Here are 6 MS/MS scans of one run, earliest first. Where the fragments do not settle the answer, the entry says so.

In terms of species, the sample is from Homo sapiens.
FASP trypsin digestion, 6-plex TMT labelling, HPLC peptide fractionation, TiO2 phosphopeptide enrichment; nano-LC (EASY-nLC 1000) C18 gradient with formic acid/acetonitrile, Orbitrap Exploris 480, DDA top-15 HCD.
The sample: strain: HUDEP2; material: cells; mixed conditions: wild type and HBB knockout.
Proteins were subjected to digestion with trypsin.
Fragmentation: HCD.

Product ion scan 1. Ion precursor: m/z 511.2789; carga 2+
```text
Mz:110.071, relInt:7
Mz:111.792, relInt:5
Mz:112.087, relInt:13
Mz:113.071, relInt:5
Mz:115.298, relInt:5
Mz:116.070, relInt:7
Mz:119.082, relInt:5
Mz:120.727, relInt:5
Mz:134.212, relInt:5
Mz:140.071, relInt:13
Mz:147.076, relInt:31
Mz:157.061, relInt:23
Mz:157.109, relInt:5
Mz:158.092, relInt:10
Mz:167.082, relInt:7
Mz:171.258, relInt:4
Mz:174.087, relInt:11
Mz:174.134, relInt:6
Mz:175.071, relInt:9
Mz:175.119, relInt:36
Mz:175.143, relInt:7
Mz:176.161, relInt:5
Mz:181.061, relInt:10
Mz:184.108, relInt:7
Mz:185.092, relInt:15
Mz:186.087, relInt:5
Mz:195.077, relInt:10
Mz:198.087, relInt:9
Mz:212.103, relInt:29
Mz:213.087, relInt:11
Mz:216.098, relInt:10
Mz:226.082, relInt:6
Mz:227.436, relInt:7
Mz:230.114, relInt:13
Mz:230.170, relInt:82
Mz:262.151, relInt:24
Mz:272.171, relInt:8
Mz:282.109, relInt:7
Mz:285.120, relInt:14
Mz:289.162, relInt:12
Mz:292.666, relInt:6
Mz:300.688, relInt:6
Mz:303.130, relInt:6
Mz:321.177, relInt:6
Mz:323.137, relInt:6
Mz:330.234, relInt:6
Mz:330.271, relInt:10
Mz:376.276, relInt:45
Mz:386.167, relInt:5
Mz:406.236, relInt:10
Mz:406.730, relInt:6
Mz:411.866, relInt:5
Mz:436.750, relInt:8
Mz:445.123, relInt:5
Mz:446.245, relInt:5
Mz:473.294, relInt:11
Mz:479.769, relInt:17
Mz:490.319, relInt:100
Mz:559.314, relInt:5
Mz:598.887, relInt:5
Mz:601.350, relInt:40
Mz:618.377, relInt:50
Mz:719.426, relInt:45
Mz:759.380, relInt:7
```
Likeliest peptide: no peptide assigned

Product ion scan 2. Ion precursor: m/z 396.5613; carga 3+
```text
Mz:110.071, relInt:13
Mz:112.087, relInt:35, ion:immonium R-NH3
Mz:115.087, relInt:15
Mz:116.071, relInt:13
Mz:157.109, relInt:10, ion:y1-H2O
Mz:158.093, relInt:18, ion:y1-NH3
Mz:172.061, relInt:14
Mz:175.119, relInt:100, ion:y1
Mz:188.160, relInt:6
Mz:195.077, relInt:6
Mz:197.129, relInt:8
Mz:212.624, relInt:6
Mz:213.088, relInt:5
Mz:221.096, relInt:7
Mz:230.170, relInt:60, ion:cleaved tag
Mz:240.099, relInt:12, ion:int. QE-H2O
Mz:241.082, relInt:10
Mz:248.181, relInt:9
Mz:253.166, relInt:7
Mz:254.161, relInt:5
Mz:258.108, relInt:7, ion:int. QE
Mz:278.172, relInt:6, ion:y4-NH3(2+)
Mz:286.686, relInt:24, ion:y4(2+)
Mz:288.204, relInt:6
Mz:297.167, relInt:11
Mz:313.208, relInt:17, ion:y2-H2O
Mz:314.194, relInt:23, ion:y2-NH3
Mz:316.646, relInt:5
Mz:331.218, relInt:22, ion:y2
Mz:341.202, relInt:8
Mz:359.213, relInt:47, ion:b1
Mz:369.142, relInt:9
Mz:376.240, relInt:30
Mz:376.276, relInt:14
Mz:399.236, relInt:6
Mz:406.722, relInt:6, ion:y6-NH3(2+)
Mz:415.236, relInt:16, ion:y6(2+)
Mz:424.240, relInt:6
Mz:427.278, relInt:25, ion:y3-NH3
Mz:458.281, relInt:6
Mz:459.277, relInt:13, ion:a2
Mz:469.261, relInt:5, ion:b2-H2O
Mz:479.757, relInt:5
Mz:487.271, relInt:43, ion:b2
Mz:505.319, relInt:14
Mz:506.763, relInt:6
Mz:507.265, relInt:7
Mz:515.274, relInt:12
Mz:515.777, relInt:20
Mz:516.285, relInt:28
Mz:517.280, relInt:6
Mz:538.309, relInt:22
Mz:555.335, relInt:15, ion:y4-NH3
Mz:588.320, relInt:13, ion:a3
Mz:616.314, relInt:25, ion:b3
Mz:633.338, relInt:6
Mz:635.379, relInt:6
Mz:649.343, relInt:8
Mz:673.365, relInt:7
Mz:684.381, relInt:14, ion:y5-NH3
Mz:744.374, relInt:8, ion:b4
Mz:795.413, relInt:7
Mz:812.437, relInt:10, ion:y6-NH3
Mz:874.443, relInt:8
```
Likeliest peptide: (tmt)-EQEQLRR (prob. 95%)
Modifications: a TMT 6/10/11-plex tag on the N-terminus | Calculated monoisotopic mass: 1186.6621 Da

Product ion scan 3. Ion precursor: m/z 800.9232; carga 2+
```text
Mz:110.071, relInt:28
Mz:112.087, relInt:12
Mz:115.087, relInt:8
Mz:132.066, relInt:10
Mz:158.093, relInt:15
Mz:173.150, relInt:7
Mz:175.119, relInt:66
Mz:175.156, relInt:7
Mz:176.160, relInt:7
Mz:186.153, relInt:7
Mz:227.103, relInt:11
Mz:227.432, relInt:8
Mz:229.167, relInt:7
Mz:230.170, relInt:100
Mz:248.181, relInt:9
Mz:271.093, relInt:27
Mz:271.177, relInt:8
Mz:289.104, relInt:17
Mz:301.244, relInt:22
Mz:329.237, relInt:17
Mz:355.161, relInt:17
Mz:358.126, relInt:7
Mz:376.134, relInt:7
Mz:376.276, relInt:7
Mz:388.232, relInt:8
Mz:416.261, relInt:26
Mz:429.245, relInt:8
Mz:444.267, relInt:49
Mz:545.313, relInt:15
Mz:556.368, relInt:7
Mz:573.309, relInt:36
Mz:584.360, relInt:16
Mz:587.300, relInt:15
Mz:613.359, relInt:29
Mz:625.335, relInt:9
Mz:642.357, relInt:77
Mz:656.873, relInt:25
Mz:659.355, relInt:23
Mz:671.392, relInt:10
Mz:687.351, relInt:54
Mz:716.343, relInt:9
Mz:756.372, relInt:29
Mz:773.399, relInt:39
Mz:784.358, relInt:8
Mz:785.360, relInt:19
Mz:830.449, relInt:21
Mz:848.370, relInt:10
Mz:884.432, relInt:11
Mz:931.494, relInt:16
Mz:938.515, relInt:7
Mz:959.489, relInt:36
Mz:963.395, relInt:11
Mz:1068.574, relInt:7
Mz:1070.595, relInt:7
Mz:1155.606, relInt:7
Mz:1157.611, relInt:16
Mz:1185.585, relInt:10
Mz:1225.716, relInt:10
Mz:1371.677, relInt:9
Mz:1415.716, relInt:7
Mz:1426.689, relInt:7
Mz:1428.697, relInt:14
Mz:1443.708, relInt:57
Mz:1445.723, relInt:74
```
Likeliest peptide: not identified

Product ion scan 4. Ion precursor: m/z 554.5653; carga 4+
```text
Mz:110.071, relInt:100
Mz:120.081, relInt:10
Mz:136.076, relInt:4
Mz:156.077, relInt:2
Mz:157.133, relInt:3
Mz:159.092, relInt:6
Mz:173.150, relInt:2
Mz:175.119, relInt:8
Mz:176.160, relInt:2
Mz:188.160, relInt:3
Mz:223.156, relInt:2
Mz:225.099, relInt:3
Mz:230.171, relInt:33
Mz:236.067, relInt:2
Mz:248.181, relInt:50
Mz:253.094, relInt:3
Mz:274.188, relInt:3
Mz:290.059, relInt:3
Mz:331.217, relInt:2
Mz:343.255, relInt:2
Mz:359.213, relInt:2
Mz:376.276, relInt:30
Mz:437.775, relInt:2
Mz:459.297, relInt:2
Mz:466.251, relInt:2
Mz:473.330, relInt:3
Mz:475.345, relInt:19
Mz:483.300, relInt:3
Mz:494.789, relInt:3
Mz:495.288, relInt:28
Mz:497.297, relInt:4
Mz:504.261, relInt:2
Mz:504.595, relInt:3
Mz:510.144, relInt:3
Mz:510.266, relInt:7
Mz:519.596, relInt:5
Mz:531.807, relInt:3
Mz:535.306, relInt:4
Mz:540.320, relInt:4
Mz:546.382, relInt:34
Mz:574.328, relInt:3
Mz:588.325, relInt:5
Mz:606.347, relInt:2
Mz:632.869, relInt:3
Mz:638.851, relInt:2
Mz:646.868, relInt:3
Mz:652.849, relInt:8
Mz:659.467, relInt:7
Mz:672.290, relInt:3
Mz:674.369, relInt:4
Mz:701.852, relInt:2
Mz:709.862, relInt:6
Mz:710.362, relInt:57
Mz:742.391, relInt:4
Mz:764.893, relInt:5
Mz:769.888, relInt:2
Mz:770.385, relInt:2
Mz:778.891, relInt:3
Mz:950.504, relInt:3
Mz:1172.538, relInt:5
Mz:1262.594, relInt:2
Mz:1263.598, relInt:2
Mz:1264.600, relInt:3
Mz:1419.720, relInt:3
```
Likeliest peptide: no reliable match

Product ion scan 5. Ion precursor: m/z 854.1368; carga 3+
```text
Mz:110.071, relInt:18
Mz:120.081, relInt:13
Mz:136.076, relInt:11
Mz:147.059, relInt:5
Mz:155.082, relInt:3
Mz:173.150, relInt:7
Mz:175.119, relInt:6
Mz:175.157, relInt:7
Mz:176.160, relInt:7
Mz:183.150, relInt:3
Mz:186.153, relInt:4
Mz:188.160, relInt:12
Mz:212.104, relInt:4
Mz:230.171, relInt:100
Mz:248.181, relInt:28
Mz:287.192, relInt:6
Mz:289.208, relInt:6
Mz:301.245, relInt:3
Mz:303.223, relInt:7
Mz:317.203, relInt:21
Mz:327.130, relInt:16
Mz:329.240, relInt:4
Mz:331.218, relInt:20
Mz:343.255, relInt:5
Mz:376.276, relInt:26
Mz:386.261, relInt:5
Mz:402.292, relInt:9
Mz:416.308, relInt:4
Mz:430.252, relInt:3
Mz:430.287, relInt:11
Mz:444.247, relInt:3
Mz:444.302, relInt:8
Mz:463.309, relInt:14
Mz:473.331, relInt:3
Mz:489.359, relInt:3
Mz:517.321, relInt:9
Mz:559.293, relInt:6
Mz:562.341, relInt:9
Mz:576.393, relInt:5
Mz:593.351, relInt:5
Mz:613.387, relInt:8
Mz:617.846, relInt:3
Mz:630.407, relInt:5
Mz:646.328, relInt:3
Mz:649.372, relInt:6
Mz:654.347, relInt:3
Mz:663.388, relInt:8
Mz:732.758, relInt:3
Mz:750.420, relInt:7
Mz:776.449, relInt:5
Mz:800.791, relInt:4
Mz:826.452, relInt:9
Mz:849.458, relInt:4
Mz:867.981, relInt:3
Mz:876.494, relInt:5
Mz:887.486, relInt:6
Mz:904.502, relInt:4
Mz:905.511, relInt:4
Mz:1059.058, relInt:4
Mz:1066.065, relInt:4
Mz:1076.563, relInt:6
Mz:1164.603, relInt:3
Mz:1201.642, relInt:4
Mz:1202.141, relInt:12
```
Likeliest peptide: no confident match

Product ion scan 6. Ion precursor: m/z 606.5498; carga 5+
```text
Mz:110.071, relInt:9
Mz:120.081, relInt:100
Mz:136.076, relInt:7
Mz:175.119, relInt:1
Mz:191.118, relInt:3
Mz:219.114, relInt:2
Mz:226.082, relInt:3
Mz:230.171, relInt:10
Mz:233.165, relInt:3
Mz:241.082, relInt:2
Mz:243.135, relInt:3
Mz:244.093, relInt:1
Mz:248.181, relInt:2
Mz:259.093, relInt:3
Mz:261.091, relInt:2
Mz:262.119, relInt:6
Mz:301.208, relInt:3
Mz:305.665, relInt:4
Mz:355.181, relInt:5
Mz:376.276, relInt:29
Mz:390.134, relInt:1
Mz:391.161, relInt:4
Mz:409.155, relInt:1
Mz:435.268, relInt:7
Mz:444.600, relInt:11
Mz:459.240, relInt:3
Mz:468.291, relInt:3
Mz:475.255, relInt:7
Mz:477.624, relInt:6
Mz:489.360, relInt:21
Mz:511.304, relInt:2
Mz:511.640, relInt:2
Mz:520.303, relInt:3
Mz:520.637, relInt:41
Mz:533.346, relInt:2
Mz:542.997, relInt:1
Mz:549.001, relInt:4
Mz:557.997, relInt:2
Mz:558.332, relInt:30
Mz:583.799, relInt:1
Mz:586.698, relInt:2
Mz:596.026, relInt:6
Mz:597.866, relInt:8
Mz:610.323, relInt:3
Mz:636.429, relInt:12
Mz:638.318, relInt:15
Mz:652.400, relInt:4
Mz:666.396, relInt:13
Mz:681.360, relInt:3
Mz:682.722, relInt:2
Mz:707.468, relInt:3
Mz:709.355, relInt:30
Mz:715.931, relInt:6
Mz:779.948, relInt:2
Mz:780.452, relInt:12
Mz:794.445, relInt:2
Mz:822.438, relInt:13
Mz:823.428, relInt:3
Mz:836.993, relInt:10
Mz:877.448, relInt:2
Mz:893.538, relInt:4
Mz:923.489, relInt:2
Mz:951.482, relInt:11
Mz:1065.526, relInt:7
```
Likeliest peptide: unassigned